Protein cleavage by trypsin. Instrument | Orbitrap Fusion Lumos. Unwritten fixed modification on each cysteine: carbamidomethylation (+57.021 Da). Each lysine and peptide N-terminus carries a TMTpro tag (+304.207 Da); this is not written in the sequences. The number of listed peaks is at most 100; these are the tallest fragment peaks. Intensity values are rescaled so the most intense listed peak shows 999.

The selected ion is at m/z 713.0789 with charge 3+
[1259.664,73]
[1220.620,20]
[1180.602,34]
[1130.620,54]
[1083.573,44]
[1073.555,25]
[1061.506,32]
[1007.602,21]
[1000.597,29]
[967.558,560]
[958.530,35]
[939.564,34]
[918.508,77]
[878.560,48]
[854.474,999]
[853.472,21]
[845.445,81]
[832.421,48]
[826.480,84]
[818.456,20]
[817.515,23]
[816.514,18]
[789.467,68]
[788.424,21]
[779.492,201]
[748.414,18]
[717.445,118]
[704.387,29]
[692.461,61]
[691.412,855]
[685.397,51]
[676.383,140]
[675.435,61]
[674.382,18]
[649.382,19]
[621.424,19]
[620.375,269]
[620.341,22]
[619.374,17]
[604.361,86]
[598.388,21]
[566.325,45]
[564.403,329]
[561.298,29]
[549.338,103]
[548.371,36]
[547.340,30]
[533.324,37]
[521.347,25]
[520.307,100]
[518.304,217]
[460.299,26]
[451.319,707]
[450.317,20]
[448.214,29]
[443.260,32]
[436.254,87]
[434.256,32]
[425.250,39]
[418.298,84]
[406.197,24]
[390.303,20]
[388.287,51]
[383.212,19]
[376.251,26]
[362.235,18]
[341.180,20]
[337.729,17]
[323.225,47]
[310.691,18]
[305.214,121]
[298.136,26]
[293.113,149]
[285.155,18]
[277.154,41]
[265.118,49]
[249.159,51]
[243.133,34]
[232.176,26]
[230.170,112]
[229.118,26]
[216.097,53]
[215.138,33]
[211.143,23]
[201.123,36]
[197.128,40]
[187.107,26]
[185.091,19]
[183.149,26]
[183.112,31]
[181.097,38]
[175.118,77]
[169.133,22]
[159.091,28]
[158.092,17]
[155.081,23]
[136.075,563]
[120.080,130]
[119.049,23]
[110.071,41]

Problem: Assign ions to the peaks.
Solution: y1 at 451.319, y2 at 564.403, y3 at 692.461, y4 at 779.492, y5 at 878.560, y6 at 1007.602, b1 at 436.254, b2 at 549.338, b3 at 620.375, b4 at 691.412, b5 at 854.474, b6 at 967.558, b7 at 1130.620, b8 at 1259.664, y3-NH3 at 675.435, a2 at 521.347, a5 at 826.480, a6 at 939.564, int VS at 187.107, int EV-CO at 201.123, int SQ at 216.097, int EV at 229.118, int YL-CO at 249.159, int YE-CO at 265.118, int YL at 277.154, int YE at 293.113, int LYE at 406.197, immonium Y at 136.075, cleaved tag at 305.214

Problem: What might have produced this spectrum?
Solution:
1. MLAAYLYEVSQLK [0.99]

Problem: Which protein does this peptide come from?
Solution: Cytosolic non-specific dipeptidase (Cndp2, Q9D1A2), residues 462 to 474.

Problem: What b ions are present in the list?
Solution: b1, b2, b3, b4, b5, b6, b7 and b8.

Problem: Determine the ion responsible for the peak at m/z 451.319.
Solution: The annotation at m/z 451.319 is y1, which stands for the last residue (K), charge 1+.

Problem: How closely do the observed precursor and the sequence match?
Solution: Referenced to the computed m/z of 713.0789, the error is -0.1 ppm.